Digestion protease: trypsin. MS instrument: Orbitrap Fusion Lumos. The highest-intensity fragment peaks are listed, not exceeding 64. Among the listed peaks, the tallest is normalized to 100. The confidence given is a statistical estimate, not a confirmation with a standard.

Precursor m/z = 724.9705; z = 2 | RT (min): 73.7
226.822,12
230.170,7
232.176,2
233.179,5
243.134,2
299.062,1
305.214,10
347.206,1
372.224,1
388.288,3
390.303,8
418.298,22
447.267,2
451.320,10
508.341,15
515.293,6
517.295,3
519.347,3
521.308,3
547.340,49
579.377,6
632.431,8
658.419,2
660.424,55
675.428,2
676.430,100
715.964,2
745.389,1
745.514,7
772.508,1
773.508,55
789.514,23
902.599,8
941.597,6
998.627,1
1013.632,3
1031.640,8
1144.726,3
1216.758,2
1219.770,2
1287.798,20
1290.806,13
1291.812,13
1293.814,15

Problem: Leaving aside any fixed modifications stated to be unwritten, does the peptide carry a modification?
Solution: Yes. On the peptide: a TMTpro tag on the N-terminus and a TMTpro tag on K8.

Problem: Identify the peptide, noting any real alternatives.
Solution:
1. [+304.2071]-LEILPAGK[+304.2071] (confidence 99%)

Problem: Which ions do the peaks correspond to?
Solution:
676.430  y4
660.424  b3
773.508  b4
547.340  b2
789.514  y5
418.298  b1
508.341  y2
451.320  y1
305.214  tag ion
1031.640  y7
390.303  a1
632.431  a3
902.599  y6
745.514  a4
941.597  b6
579.377  y3
519.347  a2
1013.632  y7-H2O
715.964  precursor-H2O^2
658.419  y4-H2O
243.134  EI internal
998.627  b7

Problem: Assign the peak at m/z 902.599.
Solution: Identity of m/z 902.599: y6 - the last 6 residues (ILPAGK), charge 1+.

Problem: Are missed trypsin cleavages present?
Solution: None were missed.

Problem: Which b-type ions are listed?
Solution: b1, b2, b3, b4, b6 and b7.

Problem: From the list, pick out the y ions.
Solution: y1, y2, y3, y4, y5, y6 and y7.